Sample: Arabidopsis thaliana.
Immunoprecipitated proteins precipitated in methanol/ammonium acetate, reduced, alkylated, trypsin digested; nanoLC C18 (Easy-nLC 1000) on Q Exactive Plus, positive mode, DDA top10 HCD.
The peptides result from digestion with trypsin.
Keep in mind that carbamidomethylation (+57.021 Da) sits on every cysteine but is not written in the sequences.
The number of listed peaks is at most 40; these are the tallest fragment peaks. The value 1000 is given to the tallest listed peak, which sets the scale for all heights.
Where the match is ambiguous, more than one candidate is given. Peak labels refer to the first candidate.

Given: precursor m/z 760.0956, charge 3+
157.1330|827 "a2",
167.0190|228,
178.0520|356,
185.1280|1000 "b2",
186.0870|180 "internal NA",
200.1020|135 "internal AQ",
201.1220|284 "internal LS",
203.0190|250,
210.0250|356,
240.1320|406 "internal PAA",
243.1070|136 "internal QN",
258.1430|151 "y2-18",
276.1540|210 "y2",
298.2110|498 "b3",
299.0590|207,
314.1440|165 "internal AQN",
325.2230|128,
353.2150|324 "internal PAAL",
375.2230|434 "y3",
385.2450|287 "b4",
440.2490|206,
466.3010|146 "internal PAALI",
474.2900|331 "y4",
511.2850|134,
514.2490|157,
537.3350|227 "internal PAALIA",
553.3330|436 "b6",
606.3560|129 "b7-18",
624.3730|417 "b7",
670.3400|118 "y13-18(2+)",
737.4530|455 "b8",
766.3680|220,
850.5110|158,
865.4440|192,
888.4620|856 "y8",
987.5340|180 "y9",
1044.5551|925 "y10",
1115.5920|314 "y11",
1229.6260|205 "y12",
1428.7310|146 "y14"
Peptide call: ALLSPAALIAQNAGVEGEVVVEK
Match probability: 99%
Modifications: none; Chemical formula: C101H172N26O33; Calculated mass: 2277.2580 Da; Mass error: +3.1 ppm; Backbone bonds with an ion: 15 of 22; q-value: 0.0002; Precursor neutral mass: 2277.265 Da; Order taken from the database: A1-L2, P5-A6, A10-Q11, E16-V19, E22-K23